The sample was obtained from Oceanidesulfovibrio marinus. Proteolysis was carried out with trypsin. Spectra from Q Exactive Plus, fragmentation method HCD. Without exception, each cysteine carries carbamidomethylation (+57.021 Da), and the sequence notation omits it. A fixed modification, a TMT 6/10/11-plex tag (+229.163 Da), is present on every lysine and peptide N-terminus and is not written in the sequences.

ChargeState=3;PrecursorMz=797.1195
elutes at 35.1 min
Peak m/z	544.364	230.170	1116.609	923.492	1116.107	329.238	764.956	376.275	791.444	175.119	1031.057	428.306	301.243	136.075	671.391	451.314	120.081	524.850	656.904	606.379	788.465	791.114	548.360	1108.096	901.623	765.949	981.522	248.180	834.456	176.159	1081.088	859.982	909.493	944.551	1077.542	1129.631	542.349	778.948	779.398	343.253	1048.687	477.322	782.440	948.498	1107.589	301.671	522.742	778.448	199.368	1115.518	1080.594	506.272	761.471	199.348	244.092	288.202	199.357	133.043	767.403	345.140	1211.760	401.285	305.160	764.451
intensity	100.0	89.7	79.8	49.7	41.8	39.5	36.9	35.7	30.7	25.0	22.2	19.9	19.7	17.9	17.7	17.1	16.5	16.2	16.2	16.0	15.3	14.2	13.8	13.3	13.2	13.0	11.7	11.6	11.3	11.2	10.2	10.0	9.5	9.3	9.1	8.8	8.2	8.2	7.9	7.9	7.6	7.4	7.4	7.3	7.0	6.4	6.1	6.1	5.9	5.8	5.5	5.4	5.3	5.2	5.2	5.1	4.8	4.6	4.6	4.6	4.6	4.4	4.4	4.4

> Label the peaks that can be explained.
imm F (120.081), imm Y (136.075), intact tag (230.170), internal-NE (244.092), a1 (301.243), b1 (329.238), internal-NET (345.140), y1 (376.275), b2 (428.306), y4^2+ (451.314), y5^2+ (524.850), b3 (542.349), y3 (544.364), y6^2+ (606.379), y7^2+ (656.904), b4 (671.391), y9^2+ (778.448), y9^2+ isotope (778.948), parent-H2O^3+ (791.114), parent-NH3^3+ (791.444), b5 (834.456), y10^2+ (859.982), y4 (901.623), b11^2+ (923.492), b6 (948.498), y12^2+ (981.522), y13^2+ (1031.057), y5 (1048.687), b7 (1077.542), y6 (1211.760)

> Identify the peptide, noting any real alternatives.
VVNEYNETYFKPAK - very strong

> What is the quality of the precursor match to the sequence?
+2.9 ppm, based on a calculated m/z of 797.1172.

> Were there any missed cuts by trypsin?
Missed sites: 0.

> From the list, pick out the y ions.
y1, y3, y4, y5, y6, y7, y9, y10, y12 and y13.

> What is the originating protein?
Hydroxylamine oxidoreductase (E8L03_19655, A0ABX6NL64), residues 325 to 338 (shared; other genes: 1).